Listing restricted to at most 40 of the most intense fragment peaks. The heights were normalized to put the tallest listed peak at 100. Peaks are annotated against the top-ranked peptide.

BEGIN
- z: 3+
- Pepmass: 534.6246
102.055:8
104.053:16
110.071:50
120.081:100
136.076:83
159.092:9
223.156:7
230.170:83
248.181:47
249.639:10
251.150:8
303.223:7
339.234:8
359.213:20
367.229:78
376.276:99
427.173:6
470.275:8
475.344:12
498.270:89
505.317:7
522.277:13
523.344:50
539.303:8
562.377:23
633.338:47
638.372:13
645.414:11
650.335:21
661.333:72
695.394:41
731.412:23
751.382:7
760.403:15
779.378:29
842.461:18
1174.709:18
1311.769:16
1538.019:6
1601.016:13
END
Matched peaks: {"imm(F)": 120.081, "y1": 376.276, "b2": 498.270, "cleaved tag": 230.170, "imm(Y)": 136.076, "b1": 367.229, "b3": 661.333, "imm(H)": 110.071, "y2": 523.344, "a3": 633.338, "y4": 695.394, "y5": 842.461, "imm(M)": 104.053, "b4": 760.403, "y3": 638.372, "b2++": 249.639, "a2": 470.275, "a1": 339.234}
Putative peptide: [TMT6plex]-HMYVFGDFK[TMT6plex] (0.99)
PTMs: a TMT 6/10/11-plex tag on the N-terminus and a TMT 6/10/11-plex tag on K9
Elemental formula: C71[13C]8H114N14[15N]2O17S
Calculated monoisotopic mass: 1600.8478 Da
Precursor error: +2.6 ppm
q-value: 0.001
From protein: Endoplasmic reticulum resident protein 44 (ERP44, Q9BS26)
Protein positions: 328-336
Order not shown by the fragments: none

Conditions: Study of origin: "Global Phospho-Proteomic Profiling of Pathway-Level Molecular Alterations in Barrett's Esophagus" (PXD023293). Taxon: Homo sapiens. Conditions of this sample: material: esophageal biopsy; multiplexed: Barrett's esophagus, paired adjacent normal and non-Barrett's control biopsies. Proteins were subjected to digestion with trypsin. The instrument used was Q Exactive HF-X. Peaks come from MaxQuant's processed lists, in which most multiply charged fragments are given as 1+.